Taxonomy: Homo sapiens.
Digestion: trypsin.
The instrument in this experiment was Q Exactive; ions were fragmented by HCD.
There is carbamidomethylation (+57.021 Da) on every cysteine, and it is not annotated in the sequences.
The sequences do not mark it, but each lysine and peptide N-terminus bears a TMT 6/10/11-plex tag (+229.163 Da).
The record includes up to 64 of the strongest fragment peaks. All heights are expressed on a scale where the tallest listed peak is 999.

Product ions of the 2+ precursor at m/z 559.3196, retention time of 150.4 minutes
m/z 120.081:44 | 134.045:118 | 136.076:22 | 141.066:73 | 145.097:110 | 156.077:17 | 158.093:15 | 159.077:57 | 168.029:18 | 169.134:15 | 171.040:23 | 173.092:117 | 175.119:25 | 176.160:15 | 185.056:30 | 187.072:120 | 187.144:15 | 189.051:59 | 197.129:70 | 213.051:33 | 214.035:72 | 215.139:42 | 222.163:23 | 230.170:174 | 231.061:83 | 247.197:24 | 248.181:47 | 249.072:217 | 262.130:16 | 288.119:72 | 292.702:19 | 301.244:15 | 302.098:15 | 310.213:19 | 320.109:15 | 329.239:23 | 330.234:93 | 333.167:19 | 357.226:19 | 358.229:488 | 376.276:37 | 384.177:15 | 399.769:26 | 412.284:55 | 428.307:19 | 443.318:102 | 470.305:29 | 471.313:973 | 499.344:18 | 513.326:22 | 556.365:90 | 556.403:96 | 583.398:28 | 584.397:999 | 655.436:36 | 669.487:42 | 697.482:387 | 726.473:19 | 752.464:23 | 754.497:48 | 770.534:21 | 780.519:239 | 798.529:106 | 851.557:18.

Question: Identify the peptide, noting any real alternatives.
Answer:
  QLLLTADD (prob. 0.99)

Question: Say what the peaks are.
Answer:
mz,ion
134.045,y1
249.072,y2
320.109,y3
358.229,b1
471.313,b2
584.397,b3
697.482,b4
798.529,b5
231.061,y2-H2O
302.098,y3-H2O
780.519,b5-H2O
851.557,b6-H2O
330.234,a1
443.318,a2
556.403,a3
669.487,a4
770.534,a5
145.097,int TA-CO
159.077,int AD-CO
173.092,int TA
187.072,int AD
187.144,int LT-CO
197.129,int LT-H2O
215.139,int LT
288.119,int TAD
230.170,cleaved tag

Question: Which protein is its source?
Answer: Fructose-bisphosphate aldolase A (ALDOA, P04075), residues 61 to 68.

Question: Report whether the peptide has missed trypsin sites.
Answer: Zero.